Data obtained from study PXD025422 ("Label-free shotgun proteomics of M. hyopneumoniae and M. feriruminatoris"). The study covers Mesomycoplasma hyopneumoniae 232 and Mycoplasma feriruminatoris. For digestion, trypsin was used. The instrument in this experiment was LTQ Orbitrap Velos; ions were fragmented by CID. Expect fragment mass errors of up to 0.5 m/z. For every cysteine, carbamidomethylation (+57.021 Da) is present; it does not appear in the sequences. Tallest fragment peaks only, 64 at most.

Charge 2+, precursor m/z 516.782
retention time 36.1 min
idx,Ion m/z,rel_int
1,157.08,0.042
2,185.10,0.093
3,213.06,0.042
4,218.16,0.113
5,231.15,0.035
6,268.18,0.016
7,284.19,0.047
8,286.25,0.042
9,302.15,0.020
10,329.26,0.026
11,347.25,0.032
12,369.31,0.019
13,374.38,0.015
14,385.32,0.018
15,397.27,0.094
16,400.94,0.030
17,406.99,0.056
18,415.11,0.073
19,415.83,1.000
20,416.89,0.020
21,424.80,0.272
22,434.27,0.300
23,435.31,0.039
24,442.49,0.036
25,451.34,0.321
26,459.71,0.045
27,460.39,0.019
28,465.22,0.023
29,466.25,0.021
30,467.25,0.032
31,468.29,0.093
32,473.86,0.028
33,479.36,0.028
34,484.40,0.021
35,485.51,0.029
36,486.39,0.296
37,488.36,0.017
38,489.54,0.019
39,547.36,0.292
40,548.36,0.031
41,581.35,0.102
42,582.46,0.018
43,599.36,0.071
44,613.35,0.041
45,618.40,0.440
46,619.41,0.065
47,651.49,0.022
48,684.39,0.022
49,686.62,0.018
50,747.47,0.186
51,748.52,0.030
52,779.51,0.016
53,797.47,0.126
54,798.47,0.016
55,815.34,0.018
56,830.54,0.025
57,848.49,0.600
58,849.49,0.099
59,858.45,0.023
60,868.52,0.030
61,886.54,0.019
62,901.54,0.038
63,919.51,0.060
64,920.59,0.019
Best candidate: LATEAISEAK
Reliability: confident
Mods: none
Molecular formula: C44H77N11O17
Theoretical neutral mass: 1031.5499 Da
Share of listed intensity explained: 87%
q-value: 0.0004
Protein: ABC transporter substrate-binding protein PnrA-like domain-containing protein (mhp623, Q5ZZT4)
Residues: 396-405
Organism: Mesomycoplasma hyopneumoniae
Ion assignments: 415.83 is y(8)-H2O 2+ | 848.49 is y(8) | 618.40 is y(6) | 451.34 is y(9)-H2O 2+ | 434.27 is y(4) | 486.39 is b(5) | 547.36 is y(5) | 424.80 is y(8) 2+ | 747.47 is y(7) | 797.47 is b(8)-H2O | 218.16 is y(2) | 581.35 is b(6)-H2O | 849.49 is y(8) isotope | 397.27 is b(4)-H2O | 468.29 is b(5)-H2O | 185.10 is b(2) | 415.11 is b(4) | 599.36 is b(6) | 619.41 is y(6) isotope | 919.51 is y(9) | 157.08 is a(2) | 286.25 is b(3) | 435.31 is y(4) isotope | 901.54 is y(9)-H2O | 347.25 is y(3) | 548.36 is y(5) isotope | 748.52 is y(7) isotope | 868.52 is b(9)-H2O | 329.26 is y(3)-H2O | 830.54 is y(8)-H2O | 858.45 is a(9) | 920.59 is y(9) isotope | 582.46 is b(6)-H2O isotope | 268.18 is b(3)-H2O